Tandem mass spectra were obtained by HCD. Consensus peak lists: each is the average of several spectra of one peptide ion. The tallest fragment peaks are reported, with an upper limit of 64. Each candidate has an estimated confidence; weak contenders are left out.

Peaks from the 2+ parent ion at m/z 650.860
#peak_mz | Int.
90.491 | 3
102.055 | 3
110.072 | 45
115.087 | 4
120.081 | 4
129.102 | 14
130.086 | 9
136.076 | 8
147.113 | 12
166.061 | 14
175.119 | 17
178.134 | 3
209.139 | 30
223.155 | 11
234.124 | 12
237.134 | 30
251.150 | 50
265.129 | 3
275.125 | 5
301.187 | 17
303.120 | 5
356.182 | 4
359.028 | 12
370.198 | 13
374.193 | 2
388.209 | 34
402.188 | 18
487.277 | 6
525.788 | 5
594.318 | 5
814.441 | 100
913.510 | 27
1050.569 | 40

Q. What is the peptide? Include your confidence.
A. LHHVPNVLSER
P(correct): 0.99

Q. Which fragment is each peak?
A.
y1	175.119
y7	814.441
y8	913.510
y9	1050.569
y9^2+	525.788
y10^2+	594.318
b2	251.150
b3	388.209
b4	487.277
b3-H2O	370.198
a2	223.155
internal HV-CO	209.139
internal HV	237.134
internal HH	275.125
internal HHV	374.193
imm E	102.055
imm H	110.072

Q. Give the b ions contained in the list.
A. b2, b3 and b4.

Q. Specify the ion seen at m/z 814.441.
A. That's y7 at m/z 814.441, in other words the last 7 residues (PNVLSER), charge 1+.